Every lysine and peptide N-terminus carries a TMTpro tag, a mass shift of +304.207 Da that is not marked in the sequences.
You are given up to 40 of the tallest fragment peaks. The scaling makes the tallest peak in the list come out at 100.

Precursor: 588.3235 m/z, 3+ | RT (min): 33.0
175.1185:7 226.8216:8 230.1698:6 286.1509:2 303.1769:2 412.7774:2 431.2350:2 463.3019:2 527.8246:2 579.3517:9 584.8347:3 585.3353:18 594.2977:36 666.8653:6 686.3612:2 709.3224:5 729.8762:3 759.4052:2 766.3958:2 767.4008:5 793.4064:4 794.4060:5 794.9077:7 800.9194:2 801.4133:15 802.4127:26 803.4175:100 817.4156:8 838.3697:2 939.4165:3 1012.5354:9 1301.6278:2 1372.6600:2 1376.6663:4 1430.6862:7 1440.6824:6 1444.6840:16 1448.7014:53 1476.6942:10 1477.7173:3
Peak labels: 175.1185 -> y1 +R | 303.1769 -> y3 +GA | 431.2350 -> y4 +Q | 594.2977 -> y5 +Y | 709.3224 -> y6 +D | 838.3697 -> y7 +E | 939.4165 -> y8 +T | 686.3612 -> y9²⁺ +K | 412.7774 -> b2²⁺ +SK | 463.3019 -> b3²⁺ +T | 527.8246 -> b4²⁺ +E | 585.3353 -> b5²⁺ +D | 666.8653 -> b6²⁺ +Y | 759.4052 -> b8²⁺ +QG | 286.1509 -> y3-NH3
ID: SKTEDYQGAR - 0.99
Modified residues: only the fixed ones | Calculated mass: 1761.9507 Da | Mass error: -1.1 ppm | Intensity explained: 23% | Backbone bonds with an ion: 9 of 9 | Source protein: Secreted protein (Bd0170, Q6MRB9) | Position in protein: 91-100 | Taxon: Bdellovibrio bacteriovorus | Stretches of unproven order: none

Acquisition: Sample source (organism): Bdellovibrio bacteriovorus HD100. Sample details: strain: HD100 and K-12 MG1655; material: cell pellet; genotype: wild type; medium: Ca/HEPES buffer. Digestion: trypsin. Which instrument? Orbitrap Fusion Lumos.